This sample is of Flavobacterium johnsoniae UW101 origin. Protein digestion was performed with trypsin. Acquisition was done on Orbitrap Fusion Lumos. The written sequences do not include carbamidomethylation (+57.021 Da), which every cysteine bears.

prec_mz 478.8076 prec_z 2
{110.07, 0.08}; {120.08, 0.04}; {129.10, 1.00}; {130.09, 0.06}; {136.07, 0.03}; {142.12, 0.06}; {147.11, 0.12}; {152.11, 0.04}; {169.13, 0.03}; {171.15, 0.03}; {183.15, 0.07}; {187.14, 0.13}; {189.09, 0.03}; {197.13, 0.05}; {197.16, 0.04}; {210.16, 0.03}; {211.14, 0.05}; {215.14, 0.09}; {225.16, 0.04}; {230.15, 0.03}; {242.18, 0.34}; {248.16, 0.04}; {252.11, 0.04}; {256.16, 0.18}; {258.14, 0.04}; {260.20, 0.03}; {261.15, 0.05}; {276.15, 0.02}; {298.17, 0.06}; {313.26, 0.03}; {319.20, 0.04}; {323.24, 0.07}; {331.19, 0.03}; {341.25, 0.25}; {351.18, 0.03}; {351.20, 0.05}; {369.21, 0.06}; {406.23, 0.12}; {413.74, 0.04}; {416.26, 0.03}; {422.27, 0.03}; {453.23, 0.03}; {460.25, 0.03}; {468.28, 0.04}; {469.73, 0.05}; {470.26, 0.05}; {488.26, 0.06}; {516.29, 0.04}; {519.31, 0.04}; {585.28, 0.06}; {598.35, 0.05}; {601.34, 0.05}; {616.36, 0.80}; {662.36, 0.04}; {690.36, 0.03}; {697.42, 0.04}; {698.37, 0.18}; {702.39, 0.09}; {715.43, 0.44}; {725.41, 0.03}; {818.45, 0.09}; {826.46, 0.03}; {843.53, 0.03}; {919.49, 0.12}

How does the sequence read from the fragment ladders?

The precursor appears at m/z 478.8076 with charge 2+; its neutral mass is 955.601 Da.

y series, C-terminal residue first, counted from water plus a proton (19.018):
y1 147.11: +128.09 = K
y2 248.16: +101.05 = T
y3 319.20: +71.04 = A
y4 406.23: +87.03 = S
y5 519.31: +113.08 = L/I
y6 616.36: +97.05 = P
y7 715.43: +99.07 = V
y8 843.53: +128.10 = K
The whole peptide (MH+) lies 113.08 above the last y ion, matching L/I

Take a proton (1.007) as the start and read the b series from the N-terminus:
b2 242.18: +241.17 = a gap consistent with K + L/I
b3 341.25: +99.07 = V

Peptide: LKVPLSATK | calculated mass: 955.607 Da. Caveat: nothing in these steps tells L from I.

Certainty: 99%
Peak identities: y(1)-H2O (129.10), y(1)-NH3 (130.09), y(1) (147.11), internal VP-CO (169.13), internal VP (197.13), b(4)-NH3^2 (211.14), b(2)-NH3 (225.16), y(2)-H2O (230.15), b(2) (242.18), y(2) (248.16), internal PLS (298.17), a(3) (313.26), y(3) (319.20), b(3)-H2O (323.24), b(3) (341.25), internal PLSA (369.21), y(4) (406.23), y(8)^2 (422.27), internal PLSAT (470.26), y(5) (519.31), y(6)-H2O (598.35), y(6) (616.36), y(7)-H2O (697.42), y(7) (715.43), y(8) (843.53)
Another precursor seems to contribute: AALTIAQNR [z=2] - b(3) (256.16), y(4) (488.26), y(5) (601.34), y(6) (702.39)